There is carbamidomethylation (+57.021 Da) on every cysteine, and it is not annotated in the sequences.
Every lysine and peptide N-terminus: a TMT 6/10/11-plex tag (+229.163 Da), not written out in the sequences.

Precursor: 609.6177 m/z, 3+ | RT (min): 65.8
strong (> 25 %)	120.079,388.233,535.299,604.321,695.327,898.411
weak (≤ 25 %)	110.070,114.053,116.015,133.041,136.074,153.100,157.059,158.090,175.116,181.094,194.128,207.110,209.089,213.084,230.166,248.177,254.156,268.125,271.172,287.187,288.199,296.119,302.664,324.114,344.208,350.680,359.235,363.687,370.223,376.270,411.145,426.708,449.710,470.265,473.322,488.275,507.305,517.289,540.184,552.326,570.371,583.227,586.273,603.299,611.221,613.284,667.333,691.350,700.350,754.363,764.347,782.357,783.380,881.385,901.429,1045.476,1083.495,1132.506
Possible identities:
#1 GTFCSFDT(-h2o)PDEAIR | 70%
#2 GTFCSFD(-h2o)TPDEAIR | 20%
Peak identities, assuming the first:
120.079	imm. F
133.041	imm. C(cam)
153.100	internal T(-h2o)P-CO
158.090	y1-NH3+
175.116	y1+
181.094	internal T(-h2o)P
213.084	internal PD
230.166	tag ion
271.172	y2-NH3+
287.187	b1+
288.199	y2+
296.119	internal DT(-h2o)P
350.680	y6++
359.235	y3+
370.223	b2-H2O+
388.233	b2+
411.145	internal DT(-h2o)PD
449.710	y8++
470.265	y4-H2O+
488.275	y4+
507.305	a3+
517.289	b3-H2O+
535.299	b3+
586.273	y5-NH3+
603.299	y5+
667.333	a4+
695.327	b4+
700.350	y6+
754.363	a5+
764.347	b5-H2O+
782.357	b5+
783.380	y7+
881.385	y8-NH3+
898.411	y8+
1045.476	y9+
1132.506	y10+

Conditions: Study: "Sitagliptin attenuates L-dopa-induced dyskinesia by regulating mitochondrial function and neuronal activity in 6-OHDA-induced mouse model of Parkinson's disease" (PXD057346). Species: Mus musculus. Striatal proteins digested on S-Trap with trypsin/LysC, TMT 11-plex labelled, pooled, high-pH reversed-phase fractionated into 24 fractions; nanoLC on C18 with Orbitrap Exploris 240 plus FAIMS Pro (CV -45/-60), HCD MS/MS. The sample: run type: fraction series; material: striatum; mixed conditions: vehicle + L-dopa and sitagliptin + L-dopa; fraction: fraction 07. The proteins underwent trypsin digestion. The instrument in this experiment was Orbitrap Exploris 240; ions were fragmented by HCD.